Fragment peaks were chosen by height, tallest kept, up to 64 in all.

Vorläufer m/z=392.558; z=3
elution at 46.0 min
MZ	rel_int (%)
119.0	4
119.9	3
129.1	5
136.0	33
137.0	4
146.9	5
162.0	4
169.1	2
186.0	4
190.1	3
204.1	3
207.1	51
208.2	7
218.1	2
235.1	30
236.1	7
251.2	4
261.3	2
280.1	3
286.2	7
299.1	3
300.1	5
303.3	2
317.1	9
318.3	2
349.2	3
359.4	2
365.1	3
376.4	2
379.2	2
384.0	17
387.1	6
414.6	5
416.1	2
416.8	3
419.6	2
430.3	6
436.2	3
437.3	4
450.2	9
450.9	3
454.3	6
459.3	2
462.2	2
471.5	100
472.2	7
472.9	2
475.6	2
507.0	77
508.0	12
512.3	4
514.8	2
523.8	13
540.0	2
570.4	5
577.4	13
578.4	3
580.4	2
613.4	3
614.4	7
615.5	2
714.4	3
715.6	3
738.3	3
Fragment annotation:
129.1	y1-H2O
136.0	immonium Y
204.1	y2
207.1	a2
235.1	b2
317.1	y3
349.2	b3
462.2	b4
471.5	y8²⁺
507.0	y9²⁺
577.4	y5
578.4	y5 isotope
714.4	y6
Putative peptide: YANLHFLIGK
Reliability: very high, 99%
Lower-ranked matches: none
Theoretical neutral mass: 1174.6499 Da
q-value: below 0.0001
Taxon: Cutibacterium granulosum
Precursor neutral mass: 1174.652 Da

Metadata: The analysed material came from Cutibacterium granulosum DSM 20700. The enzyme used for digestion was trypsin. MS/MS on Orbitrap Fusion Lumos, fragmentation by CID. Expect fragment mass errors of up to 0.5 m/z.